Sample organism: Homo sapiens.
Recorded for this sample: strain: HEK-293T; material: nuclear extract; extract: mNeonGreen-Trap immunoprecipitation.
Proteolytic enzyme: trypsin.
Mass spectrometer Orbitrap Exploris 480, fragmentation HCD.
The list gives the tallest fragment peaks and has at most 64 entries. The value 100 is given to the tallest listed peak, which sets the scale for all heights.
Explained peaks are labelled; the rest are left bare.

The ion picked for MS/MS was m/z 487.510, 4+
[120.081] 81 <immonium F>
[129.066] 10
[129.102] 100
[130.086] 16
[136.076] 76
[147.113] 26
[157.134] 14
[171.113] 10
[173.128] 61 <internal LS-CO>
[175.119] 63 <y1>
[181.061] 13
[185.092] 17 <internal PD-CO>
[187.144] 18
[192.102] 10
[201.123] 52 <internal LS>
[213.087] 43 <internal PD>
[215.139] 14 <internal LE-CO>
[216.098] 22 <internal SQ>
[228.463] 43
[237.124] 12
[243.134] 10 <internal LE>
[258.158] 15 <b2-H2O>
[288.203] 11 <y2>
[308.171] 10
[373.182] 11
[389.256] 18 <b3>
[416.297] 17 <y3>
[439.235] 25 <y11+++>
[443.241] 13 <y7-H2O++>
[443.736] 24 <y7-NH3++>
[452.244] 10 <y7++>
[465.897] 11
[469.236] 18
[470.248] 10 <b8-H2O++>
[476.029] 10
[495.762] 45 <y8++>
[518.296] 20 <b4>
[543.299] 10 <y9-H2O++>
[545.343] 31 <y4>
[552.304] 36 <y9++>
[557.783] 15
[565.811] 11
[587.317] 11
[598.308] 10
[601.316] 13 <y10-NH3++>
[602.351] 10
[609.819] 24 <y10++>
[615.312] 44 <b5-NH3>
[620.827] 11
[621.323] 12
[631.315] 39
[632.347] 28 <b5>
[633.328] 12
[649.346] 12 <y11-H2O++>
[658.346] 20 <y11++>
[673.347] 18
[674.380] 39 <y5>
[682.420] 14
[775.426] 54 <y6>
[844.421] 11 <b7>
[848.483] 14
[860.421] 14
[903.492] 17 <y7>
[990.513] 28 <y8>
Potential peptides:
#1 KFLENPDLSQTEEKLR [99%]
PTMs: none
Formula: C85H139N23O29
Calculated mass: 1946.0109 Da
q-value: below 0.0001
Protein: Ribosome assembly protein METTL17, mitochondrial (METTL17, Q9H7H0)
Position in protein: 116-131